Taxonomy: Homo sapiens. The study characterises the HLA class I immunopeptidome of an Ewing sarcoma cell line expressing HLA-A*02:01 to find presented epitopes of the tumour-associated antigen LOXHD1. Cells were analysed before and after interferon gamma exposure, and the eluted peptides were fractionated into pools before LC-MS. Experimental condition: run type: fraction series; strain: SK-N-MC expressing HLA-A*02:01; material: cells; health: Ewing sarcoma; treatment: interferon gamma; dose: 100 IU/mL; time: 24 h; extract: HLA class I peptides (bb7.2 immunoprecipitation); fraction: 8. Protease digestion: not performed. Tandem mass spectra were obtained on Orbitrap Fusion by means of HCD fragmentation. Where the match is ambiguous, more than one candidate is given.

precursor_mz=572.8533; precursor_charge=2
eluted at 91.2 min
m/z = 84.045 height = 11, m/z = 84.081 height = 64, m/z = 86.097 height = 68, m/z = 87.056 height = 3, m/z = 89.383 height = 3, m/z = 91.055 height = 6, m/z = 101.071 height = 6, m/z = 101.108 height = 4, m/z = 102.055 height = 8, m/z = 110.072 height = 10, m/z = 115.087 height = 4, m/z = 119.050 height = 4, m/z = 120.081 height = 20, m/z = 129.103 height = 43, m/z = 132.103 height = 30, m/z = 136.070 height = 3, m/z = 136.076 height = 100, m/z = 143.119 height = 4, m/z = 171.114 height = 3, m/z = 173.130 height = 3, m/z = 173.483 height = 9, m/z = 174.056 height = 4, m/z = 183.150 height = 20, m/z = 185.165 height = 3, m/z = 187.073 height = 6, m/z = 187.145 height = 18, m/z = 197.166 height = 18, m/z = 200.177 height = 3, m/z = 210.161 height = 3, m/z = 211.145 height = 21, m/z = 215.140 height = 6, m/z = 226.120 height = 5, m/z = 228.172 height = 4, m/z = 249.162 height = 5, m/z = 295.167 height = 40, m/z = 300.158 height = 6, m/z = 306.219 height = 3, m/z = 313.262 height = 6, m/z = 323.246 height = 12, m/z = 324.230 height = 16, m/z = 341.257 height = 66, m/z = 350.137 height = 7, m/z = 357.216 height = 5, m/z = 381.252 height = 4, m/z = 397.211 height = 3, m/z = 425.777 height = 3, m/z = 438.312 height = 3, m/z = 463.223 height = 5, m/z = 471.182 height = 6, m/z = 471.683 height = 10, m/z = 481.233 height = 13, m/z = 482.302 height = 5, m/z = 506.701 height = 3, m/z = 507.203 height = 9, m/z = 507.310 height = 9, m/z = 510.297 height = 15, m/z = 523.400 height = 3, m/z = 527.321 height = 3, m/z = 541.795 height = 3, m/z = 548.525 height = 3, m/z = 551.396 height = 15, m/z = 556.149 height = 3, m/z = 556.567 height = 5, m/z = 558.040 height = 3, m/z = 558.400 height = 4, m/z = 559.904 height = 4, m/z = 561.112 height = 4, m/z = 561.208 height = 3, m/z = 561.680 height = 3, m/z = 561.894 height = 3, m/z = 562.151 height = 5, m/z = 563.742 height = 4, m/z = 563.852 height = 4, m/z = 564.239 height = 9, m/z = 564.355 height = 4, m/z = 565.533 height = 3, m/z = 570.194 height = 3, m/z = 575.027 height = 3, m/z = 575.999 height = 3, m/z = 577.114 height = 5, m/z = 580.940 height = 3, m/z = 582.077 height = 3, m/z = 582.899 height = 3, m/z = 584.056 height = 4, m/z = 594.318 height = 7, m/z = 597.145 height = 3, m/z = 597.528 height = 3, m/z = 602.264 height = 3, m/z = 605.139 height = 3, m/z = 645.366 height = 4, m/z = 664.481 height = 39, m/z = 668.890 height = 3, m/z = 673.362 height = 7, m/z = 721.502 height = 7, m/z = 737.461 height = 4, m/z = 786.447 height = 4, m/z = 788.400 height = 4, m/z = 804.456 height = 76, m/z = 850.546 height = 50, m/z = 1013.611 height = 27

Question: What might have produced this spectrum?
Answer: KVIPLIGEYL, probability 99%

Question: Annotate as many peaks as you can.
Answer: 84.045: imm. E-H2O, 84.081: imm. K-NH3, 86.097: imm. L/I, 101.108: a1, 102.055: imm. E, 132.103: y1, 136.076: imm. Y, 143.119: int(IG-CO), 171.114: int(IG), 187.073: int(GE), 200.177: a2, 210.161: b2-H2O, 211.145: b2-NH3, 228.172: b2, 295.167: y2, 300.158: int(IGE), 313.262: a3, 323.246: b3-H2O, 324.230: b3-NH3, 341.257: b3, 350.137: int(GEY), 381.252: int(PLIG), 425.777: b8 2+, 438.312: b4, 463.223: y4-H2O, 481.233: y4, 507.310: b9 2+, 510.297: int(PLIGE), 523.400: a5, 551.396: b5, 563.852: parent-H2O 2+, 564.355: parent-H2O 2+ isotope, 594.318: y5, 664.481: b6, 673.362: int(PLIGEY), 721.502: b7, 786.447: y7-H2O, 804.456: y7, 850.546: b8, 1013.611: b9

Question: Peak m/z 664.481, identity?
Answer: For m/z 664.481, the assignment is b6: the first 6 residues (KVIPLI), charge 1+.

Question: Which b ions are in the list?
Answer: b2, b3, b4, b5, b6, b7, b8 and b9.